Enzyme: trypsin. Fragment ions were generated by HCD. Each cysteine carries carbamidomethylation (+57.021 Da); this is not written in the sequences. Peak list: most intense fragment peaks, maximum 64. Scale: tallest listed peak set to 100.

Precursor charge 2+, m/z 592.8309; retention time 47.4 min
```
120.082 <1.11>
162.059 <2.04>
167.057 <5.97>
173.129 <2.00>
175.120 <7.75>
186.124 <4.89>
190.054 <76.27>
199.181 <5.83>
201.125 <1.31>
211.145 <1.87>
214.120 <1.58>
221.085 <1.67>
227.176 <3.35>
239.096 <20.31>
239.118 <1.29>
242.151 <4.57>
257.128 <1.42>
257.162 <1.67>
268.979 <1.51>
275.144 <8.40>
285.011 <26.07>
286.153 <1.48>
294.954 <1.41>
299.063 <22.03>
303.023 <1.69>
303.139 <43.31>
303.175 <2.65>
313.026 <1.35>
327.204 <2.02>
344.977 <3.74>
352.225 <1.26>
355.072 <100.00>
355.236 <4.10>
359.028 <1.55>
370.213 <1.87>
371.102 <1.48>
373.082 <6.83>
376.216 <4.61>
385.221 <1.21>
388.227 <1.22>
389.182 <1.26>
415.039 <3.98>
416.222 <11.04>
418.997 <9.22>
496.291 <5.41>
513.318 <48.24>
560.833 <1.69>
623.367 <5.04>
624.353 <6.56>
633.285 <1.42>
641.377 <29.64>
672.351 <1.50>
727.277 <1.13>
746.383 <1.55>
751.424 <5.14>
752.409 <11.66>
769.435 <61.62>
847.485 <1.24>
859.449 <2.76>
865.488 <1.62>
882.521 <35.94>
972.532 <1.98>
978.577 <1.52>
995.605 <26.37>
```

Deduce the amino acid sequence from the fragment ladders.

The 2+ precursor ion, m/z 592.8309, has neutral mass 1183.647 Da.

Series: y; read from: C-terminus; start: water plus a proton (19.018):
y1 175.120: +156.102 = R
y(n) 513.318: +338.198 = a gap, not read here
y(n) 641.377: +128.059 = Q
y(n) 769.435: +128.058 = Q
y(n) 882.521: +113.086 = L/I
y(n) 995.605: +113.084 = L/I
From the final y ion to the full peptide (MH+): 189.05 = M(+15.99) with the terminal +42.01

The b ions, taken from the N-terminus, build up from a proton (1.007):
b1 190.054: +189.047 = M(+15.99) with the terminal +42.01
b2 303.139: +113.085 = L/I
b3 416.222: +113.083 = L/I

Combined: [Acetyl]-M[Oxidation]LLQQ[338.198]R. These steps give only the mass of each gap. Leu and Ile weigh the same, so both are written L.

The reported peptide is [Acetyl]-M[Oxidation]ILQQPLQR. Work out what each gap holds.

338.198 Da is PLQ, whose residues add up to 338.195.
Its calculated mass is 1183.638 Da, and the precursor gives 1183.647.

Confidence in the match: confident, 99%
Fragment annotation:
162.059: a1
175.120: y1
190.054: b1
199.181: internal IL-CO
211.145: internal PL
227.176: internal IL
242.151: internal LQ
257.128: internal QQ
257.162: y4(2+)
275.144: a2
286.153: y2-NH3
303.139: b2
352.225: b3-CH4SO
355.236: internal ILQ
370.213: internal LQQ
385.221: y6(2+)
388.227: a3
416.222: b3
496.291: y4-NH3
513.318: y4
560.833: parent-CH4SO(2+)
624.353: y5-NH3
641.377: y5
752.409: y6-NH3
769.435: y6
865.488: y7-NH3
882.521: y7
978.577: y8-NH3
995.605: y8